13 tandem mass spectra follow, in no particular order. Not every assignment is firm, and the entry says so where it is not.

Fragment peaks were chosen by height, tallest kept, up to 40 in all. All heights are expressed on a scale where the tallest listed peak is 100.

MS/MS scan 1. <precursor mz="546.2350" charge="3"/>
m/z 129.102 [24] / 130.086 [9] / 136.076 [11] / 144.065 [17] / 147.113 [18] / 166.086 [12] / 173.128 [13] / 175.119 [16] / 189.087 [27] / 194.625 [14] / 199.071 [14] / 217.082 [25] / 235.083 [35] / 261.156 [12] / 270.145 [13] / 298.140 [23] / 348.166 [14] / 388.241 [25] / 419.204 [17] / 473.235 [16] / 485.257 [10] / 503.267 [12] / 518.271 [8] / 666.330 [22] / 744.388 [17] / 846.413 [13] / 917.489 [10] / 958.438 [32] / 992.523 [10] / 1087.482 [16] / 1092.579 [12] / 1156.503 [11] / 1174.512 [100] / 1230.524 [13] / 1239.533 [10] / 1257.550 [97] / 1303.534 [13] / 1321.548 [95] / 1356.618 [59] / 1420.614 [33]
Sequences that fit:
#1 DTVM[Oxidation]SEYEYN[Deamidated]GRR | very strong
Annotated peaks: imm Y (136.076), y1+ (175.119), a2+ (189.087), y3++ (194.625), b2-H2O+ (199.071), b2+ (217.082), b3-H2O+ (298.140), y3+ (388.241), y4-H2O+ (485.257), y4+ (503.267), y5+ (666.330), y7+ (958.438), y8+ (1087.482), y9-H2O+ (1156.503), y9+ (1174.512), y10-CH4SO+ (1257.550), y10-H2O+ (1303.534), y10+ (1321.548), y11-CH4SO+ (1356.618), y11+ (1420.614)

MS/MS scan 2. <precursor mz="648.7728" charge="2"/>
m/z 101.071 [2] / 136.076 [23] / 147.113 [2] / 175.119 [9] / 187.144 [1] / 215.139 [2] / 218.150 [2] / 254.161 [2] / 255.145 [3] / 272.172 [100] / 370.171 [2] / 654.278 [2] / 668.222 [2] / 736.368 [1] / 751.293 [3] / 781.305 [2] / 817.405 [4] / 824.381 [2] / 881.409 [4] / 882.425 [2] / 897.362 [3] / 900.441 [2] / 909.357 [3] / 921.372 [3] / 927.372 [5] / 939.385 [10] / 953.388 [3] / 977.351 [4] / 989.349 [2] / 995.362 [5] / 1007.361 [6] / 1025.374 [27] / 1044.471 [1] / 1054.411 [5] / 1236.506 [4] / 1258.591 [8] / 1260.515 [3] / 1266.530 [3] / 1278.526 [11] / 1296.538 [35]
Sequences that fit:
#1 IEDSALNEDPR plus a calcium ion in place of two protons (+37.947 Da), site not determined | strong
Annotated peaks: y1+ (175.119), a2+ (215.139), y2-H2O+ (254.161), y2-NH3+ (255.145), y2+ (272.172), y3-NH3+ (370.171), y8-H2O+ (921.372), y8+ (939.385), b9-H2O+ (1007.361), b9+ (1025.374), y9+ (1054.411), parent+ (1296.538)

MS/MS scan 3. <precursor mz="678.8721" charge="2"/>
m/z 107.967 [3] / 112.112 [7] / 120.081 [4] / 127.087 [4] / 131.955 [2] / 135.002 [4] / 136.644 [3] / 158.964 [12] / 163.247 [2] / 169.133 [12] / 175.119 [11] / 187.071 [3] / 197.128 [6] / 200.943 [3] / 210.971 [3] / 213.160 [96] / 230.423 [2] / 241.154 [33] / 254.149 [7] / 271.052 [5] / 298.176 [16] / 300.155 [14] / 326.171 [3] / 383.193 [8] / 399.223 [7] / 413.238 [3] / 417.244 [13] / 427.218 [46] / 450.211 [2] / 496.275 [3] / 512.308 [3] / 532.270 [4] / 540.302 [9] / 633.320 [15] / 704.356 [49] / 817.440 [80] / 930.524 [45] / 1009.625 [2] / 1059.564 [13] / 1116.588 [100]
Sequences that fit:
#1 [Delta:H(2)C(2)]-TLGEIIATDLER | strong
Annotated peaks: y1+ (175.119), internal GE (187.071), a2+ (213.160), b2+ (241.154), b3+ (298.176), internal LGE (300.155), a4+ (399.223), internal LGEI (413.238), y3+ (417.244), b4+ (427.218), a5+ (512.308), y4+ (532.270), b5+ (540.302), y5+ (633.320), y6+ (704.356), y7+ (817.440), y8+ (930.524), y9+ (1059.564), y10+ (1116.588)

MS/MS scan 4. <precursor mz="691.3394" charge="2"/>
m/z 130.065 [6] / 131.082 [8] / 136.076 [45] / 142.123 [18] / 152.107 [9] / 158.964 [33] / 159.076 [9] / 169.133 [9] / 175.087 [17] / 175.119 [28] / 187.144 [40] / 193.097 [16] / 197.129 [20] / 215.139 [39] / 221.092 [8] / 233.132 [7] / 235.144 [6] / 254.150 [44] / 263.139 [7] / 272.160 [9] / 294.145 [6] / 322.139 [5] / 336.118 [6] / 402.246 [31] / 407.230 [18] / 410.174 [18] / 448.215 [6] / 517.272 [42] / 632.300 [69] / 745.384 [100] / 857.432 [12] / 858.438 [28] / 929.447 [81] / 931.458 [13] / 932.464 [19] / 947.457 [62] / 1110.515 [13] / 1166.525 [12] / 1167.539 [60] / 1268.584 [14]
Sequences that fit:
#1 LTGYW[Oxidation]LDDQVR | moderate
Annotated peaks: internal TG-CO (131.082), imm Y (136.076), internal TG (159.076), y1+ (175.119), a2+ (187.144), internal GY-CO (193.097), b2-H2O+ (197.129), b2+ (215.139), internal GY (221.092), b3-H2O+ (254.150), b3+ (272.160), internal TGY (322.139), y3+ (402.246), y4+ (517.272), y5+ (632.300), y6+ (745.384), y7-H2O+ (929.447), y7+ (947.457), y8+ (1110.515), y9+ (1167.539), y10+ (1268.584)

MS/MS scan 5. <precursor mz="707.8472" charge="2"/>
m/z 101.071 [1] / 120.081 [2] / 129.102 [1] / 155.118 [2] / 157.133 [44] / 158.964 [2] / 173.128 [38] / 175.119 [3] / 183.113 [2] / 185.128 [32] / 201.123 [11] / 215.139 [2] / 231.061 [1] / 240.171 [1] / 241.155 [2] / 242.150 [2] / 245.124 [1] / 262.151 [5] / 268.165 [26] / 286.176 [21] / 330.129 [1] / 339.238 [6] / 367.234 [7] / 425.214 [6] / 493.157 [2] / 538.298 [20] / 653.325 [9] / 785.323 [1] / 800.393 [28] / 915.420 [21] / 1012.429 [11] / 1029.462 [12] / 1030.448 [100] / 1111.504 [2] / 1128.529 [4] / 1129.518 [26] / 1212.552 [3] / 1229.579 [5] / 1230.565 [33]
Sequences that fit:
#1 AITVN[Deamidated]DFDLYSR | very strong
Annotated peaks: imm F (120.081), a2+ (157.133), internal TV-CO (173.128), y1+ (175.119), internal TV-H2O (183.113), b2+ (185.128), internal TV (201.123), internal IT (215.139), internal N[Deamidated]D (231.061), y2-NH3+ (245.124), y2+ (262.151), b3-H2O+ (268.165), b3+ (286.176), internal VN[Deamidated]D (330.129), b4-H2O+ (367.234), y3+ (425.214), internal N[Deamidated]DFD (493.157), y4+ (538.298), y5+ (653.325), y6+ (800.393), y7+ (915.420), y8-H2O+ (1012.429), y8+ (1030.448), y9-H2O+ (1111.504), y9+ (1129.518), y10-H2O+ (1212.552), y10+ (1230.565)

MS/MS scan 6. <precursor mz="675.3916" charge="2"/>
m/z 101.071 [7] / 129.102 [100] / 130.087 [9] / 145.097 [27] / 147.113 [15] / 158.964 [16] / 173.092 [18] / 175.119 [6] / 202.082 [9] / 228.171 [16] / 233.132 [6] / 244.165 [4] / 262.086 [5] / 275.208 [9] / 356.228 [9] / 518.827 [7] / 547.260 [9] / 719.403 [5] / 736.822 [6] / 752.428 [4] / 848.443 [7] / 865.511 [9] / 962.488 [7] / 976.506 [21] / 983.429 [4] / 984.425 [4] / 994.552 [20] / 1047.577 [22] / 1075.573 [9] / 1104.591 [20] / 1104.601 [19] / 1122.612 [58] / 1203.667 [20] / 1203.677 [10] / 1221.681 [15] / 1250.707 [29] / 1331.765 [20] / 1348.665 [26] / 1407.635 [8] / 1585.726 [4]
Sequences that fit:
#1 VKQEIEVNIKK plus a sodium ion in place of a proton (+21.982 Da), site not determined | strong
Annotated peaks: imm Q (101.071), y1-H2O+ (129.102), y1-NH3+ (130.087), y1+ (147.113), b2+ (228.171), y2+ (275.208), b3+ (356.228), y6+ (752.428), b7+ (848.443), y7+ (865.511), b8+ (962.488), y8+ (994.552), a9+ (1047.577), b9+ (1075.573), y9-H2O+ (1104.601), y9+ (1122.612), b10+ (1203.667), y10+ (1250.707)

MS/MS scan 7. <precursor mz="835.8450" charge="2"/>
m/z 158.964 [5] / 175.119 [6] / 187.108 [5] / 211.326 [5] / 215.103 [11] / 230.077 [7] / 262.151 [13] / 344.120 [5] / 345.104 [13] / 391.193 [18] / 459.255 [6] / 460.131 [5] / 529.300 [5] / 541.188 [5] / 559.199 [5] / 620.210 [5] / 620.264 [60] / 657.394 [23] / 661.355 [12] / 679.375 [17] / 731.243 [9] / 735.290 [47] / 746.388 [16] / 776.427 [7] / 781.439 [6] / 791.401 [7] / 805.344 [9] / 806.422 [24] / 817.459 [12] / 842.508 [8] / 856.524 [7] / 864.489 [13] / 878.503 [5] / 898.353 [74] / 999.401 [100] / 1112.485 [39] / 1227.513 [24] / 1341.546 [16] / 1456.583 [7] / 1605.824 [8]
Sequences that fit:
#1 VDN[Deamidated]NDLTYDGGDESR | strong
#2 VDNN[Deamidated]DLTYDGGDESR | very weak
The fragments leave the site open.
Annotated peaks, taking the likeliest candidate: y1+ (175.119), a2+ (187.108), b2+ (215.103), internal N[Deamidated]N (230.077), y2+ (262.151), internal DN[Deamidated]N (345.104), y3+ (391.193), internal DN[Deamidated]ND (460.131), b5-H2O+ (541.188), b5+ (559.199), y6+ (620.264), y7+ (735.290), y8+ (898.353), y9+ (999.401), y10+ (1112.485), y11+ (1227.513), y12+ (1341.546), y13+ (1456.583)

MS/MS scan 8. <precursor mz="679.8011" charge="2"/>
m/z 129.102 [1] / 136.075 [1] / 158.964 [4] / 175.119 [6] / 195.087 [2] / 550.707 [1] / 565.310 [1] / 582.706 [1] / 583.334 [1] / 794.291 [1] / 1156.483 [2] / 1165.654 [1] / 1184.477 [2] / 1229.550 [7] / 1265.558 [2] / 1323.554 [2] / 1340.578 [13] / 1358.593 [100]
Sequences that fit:
#1 EAQEQGEQYVR plus a sodium ion in place of a proton (+21.982 Da), site not determined | weak
Annotated peaks: imm Y (136.075), y1+ (175.119), y4+ (565.310), b7+ (794.291), a10+ (1156.483), b10+ (1184.477), y10+ (1229.550), parent+ (1358.593)

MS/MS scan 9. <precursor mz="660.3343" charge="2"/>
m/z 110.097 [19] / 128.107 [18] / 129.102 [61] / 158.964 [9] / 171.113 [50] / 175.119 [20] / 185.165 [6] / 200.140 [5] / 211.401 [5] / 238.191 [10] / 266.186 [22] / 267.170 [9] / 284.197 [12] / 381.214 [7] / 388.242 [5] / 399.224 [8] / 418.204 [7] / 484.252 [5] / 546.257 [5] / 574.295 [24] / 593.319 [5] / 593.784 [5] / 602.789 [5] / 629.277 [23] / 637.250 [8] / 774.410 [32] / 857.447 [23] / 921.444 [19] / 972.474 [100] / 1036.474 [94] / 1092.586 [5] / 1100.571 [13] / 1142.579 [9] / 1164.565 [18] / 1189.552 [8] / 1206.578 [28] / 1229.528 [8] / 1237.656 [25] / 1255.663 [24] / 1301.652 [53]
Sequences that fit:
#1 [Acetyl]-LKDM[Oxidation]LSGVNER | moderate
#2 LK[Acetyl]DM[Oxidation]LSGVNER | very weak
The fragments leave the site open.
Annotated peaks, taking the likeliest candidate: a1+ (128.107), y1+ (175.119), b2-H2O+ (266.186), b2-NH3+ (267.170), b2+ (284.197), b3-H2O+ (381.214), b3+ (399.224), y3+ (418.204), b4+ (546.257), y5+ (574.295), y7+ (774.410), y8-CH4SO+ (857.447), y8+ (921.444), y9-CH4SO+ (972.474), y9+ (1036.474), y10-CH4SO+ (1100.571), y10+ (1164.565)

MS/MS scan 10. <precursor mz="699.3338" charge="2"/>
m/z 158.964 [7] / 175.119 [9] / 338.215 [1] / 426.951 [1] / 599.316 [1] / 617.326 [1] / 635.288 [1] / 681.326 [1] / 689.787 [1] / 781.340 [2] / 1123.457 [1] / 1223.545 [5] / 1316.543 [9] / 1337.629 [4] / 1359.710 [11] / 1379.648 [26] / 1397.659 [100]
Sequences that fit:
#1 KKEEVEEAIER with a calcium ion in place of two protons (+37.947 Da); the site is not settled | weak
Annotated peaks: y1+ (175.119), y5-H2O+ (599.316), y5+ (617.326), y10++ (635.288), b6+ (781.340), y9-H2O+ (1123.457), b10+ (1223.545), parent+ (1397.659)

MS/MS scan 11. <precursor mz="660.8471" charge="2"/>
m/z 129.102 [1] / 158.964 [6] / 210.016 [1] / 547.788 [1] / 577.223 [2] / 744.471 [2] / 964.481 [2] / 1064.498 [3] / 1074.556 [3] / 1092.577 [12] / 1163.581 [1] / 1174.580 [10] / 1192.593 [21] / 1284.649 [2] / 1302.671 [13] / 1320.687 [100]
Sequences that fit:
#1 VEPNDREALKK with a sodium ion in place of a proton (+21.982 Da) (unlocalised) | weak
Annotated peaks: y1-H2O+ (129.102), b5+ (577.223), y6+ (744.471), y9-H2O+ (1074.556), y9+ (1092.577), b10+ (1174.580), parent+ (1320.687)

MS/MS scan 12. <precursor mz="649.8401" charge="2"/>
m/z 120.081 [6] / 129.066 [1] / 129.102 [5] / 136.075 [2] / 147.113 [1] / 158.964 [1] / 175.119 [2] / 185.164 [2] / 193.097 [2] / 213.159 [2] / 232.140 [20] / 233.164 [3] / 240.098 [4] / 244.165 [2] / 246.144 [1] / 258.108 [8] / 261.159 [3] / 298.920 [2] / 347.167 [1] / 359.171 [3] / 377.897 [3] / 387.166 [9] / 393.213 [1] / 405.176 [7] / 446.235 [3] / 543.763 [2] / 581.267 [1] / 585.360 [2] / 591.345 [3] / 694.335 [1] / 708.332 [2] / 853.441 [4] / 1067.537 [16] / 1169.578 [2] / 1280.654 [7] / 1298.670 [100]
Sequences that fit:
#1 VIIKDFDVDGR + a sodium ion in place of a proton (+21.982 Da) (site open) | strong
Annotated peaks: imm F (120.081), y1+ (175.119), a2+ (185.164), b2+ (213.159), y2+ (232.140), y3+ (347.167), y4+ (446.235), y9++ (543.763), b5+ (591.345), y6+ (708.332), b7+ (853.441), b9+ (1067.537), parent+ (1298.670)

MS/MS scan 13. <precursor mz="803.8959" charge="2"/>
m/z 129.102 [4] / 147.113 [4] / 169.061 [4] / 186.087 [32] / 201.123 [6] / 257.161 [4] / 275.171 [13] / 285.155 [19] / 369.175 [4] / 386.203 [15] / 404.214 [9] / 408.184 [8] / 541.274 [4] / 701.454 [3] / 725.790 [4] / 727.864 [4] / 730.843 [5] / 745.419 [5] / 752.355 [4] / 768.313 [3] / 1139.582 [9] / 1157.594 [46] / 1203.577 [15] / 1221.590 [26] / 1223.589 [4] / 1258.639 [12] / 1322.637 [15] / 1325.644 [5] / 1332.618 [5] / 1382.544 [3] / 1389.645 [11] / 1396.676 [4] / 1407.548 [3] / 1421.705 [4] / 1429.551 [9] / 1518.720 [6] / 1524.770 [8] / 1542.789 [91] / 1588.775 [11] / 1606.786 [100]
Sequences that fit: no confident match

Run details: The biological source of the sample is Candidatus Nitrosocaldus cavascurensis. Peptides were generated by digestion with trypsin. Acquisition instrument: Q Exactive HF. Fragments with a clear isotope pattern were recalculated as singly charged ions.